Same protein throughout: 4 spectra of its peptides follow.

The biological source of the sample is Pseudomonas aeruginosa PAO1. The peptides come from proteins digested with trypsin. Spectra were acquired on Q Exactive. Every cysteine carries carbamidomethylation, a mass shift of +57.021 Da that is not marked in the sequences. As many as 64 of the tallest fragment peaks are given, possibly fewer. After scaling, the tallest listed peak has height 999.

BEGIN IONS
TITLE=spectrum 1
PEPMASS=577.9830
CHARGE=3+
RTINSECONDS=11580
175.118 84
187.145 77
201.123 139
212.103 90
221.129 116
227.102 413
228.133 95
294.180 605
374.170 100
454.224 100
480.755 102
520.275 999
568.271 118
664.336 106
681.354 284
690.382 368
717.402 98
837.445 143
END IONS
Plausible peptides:
  NPEIGGLLTFGIPEFK [very high]
Fragment ions: y4 (520.275) | y2 (294.180) | int PE (227.102) | y6 (690.382) | b7 (681.354) | y7 (837.445) | b6 (568.271) | int PEF (374.170) | b4 (454.224) | int IGG (228.133) | b2 (212.103)

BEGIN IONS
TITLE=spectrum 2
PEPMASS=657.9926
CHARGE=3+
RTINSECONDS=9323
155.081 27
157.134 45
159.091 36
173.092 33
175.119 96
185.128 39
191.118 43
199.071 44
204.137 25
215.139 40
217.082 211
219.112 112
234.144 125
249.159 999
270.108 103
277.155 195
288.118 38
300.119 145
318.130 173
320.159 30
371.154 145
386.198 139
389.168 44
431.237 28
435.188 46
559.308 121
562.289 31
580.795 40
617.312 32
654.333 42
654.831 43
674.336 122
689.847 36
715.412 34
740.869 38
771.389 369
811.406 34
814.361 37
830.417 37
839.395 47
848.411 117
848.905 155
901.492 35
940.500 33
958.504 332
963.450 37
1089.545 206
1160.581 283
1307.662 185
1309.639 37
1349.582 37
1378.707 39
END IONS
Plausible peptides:
  YITDTAFAMGWRPDLSK [very high]
Fragment ions: a2 (249.159) | y8 (958.504) | y10 (1160.581) | int TD (217.082) | y9 (1089.545) | b2 (277.155) | y11 (1307.662) | int TDT (318.130) | y15^2 13C (848.905) | int TDT-H2O (300.119) | y2 (234.144) | y5 (559.308) | y15^2 (848.411) | int AF (219.112) | int DTA-H2O (270.108) | y15-H2O^2 (839.395) | int DTAF (435.188) | int TD-H2O (199.071) | int TDTA (389.168) | int AF-CO (191.118) | y11^2 13C (654.831) | y11^2 (654.333) | y10^2 (580.795) | int IT (215.139) | y12 (1378.707) | int DTA (288.118) | imm. W (159.091) | y12^2 (689.847) | y7 (901.492) | y6 (715.412) | y8-H2O (940.500) | int TA (173.092) | int TAF (320.159) | int TA-H2O (155.081)

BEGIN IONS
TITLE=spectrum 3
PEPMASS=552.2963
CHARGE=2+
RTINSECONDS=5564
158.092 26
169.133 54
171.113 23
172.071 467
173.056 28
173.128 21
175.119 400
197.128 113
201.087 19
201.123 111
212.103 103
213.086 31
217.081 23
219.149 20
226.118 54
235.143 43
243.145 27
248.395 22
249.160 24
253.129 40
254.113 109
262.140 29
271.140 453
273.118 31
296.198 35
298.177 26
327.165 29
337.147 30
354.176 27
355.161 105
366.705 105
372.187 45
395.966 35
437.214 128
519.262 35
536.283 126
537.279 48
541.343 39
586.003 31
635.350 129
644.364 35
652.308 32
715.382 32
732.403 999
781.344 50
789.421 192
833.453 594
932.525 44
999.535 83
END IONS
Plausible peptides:
  NGVTPVVFDR [very high]
Fragment ions: y6 (732.403) | y7 (833.453) | b2 (172.071) | b3 (271.140) | y1 (175.119) | y5 (635.350) | y3 (437.214) | y4 (536.283) | int PV (197.128) | int VT (201.123) | b3-NH3 (254.113) | y6^2 (366.705) | b4-NH3 (355.161) | int PV-CO (169.133) | b4 (372.187) | y8 (932.525) | b3-H2O (253.129) | int PVV (296.198) | y6-NH3 (715.382) | y2-NH3 (273.118) | a3 (243.145) | b4-H2O (354.176) | y1-NH3 (158.092) | int VTP (298.177) | int VT-CO (173.128)

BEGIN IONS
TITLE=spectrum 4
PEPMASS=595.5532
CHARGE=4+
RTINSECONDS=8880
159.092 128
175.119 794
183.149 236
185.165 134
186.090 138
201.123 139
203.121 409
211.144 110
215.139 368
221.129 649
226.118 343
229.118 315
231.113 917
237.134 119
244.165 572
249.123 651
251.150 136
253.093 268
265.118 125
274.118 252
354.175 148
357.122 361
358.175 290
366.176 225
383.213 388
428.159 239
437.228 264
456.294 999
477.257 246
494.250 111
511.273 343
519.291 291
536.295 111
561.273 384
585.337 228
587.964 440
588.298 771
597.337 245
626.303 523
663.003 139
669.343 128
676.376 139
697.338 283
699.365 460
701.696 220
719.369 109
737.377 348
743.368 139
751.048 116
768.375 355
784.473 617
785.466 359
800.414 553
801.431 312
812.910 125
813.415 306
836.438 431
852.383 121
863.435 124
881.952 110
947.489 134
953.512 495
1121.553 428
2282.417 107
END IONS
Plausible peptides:
  EFVEIHDLFKPQQAADQAHR [very high]
Fragment ions: y1 (175.119) | y15^3 13C (588.298) | a2 (249.123) | y5 (626.303) | y15^3 (587.964) | y10 (1121.553) | y3 (383.213) | y10^2 (561.273) | y7 (768.375) | y4 (511.273) | b3-H2O (358.175) | y6 (697.338) | int IHD (366.176) | y18^3 (701.696) | int PQQ (354.175) | b11-H2O^2 (669.343) | y14^2 (812.910) | b7-H2O (852.383) | y4-NH3 (494.250)
Further peaks fit a co-eluting peptide: IWHVSNVFTNEPALR (3+), giving b3 (437.228) | y4 (456.294) | b4 (536.295) | y5 (585.337) | b6 (737.377) | b7 (836.438) | y8 (947.489)

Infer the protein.
Glutamate synthase small chain (gltD, G3XD09).

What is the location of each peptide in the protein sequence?
EFVEIHDLFKPQQAADQAHR (35-54), YITDTAFAMGWRPDLSK (133-149), NGVTPVVFDR (176-185), NPEIGGLLTFGIPEFK (186-201).

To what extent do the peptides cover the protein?
63 of 477 residues; coverage 13%.